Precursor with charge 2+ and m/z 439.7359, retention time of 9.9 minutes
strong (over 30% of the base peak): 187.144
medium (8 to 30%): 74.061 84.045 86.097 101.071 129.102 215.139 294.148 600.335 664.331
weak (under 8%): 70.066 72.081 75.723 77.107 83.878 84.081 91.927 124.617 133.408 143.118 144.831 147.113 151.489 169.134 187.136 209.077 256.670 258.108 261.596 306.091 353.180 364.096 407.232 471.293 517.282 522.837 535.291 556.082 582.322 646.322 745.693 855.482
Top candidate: TLEQLM(ox)K
Confidence: 99%
Precursor error: -0.7 ppm
Intensity explained: 81%
Bond coverage: 5 of 6
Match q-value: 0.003
Protein: Aminoglycoside phosphotransferase (Cthe_0424, A3DCI3)
Location: 76-82
Taxon: Acetivibrio thermocellus
Neutral mass: 877.457 Da
Residues the ladder does not order: T1-L2
Ions assigned: y(1) 147.11, y(2) 294.15, y(3) 407.23, y(4) 535.29, y(5) 664.33, b(2) 215.14, y(1)-H2O 129.10, y(4)-CH4SO 471.29, y(4)-H2O 517.28, y(5)-CH4SO 600.34, y(5)-H2O 646.32, a(1) 74.06, a(2) 187.14, internal EQ 258.11, immonium E-H2O 84.05, immonium K-NH3 84.08, immonium L/I 86.10, immonium Q 101.07

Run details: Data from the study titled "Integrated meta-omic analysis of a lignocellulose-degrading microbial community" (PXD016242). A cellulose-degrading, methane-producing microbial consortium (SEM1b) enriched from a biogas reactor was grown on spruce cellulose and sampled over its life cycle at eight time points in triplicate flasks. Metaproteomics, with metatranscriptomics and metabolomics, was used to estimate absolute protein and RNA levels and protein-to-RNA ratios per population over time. Recorded for this sample: organism: SEM1b microbial consortium (Ruminiclostridium thermocellum, Coprothermobacter proteolyticus, Methanothermobacter thermautotrophicus and others); material: cells from culture; medium: spruce cellulose medium; time: 13 h. Peptides were produced with trypsin as the protease. MS instrument: Q Exactive | fragmentation: HCD.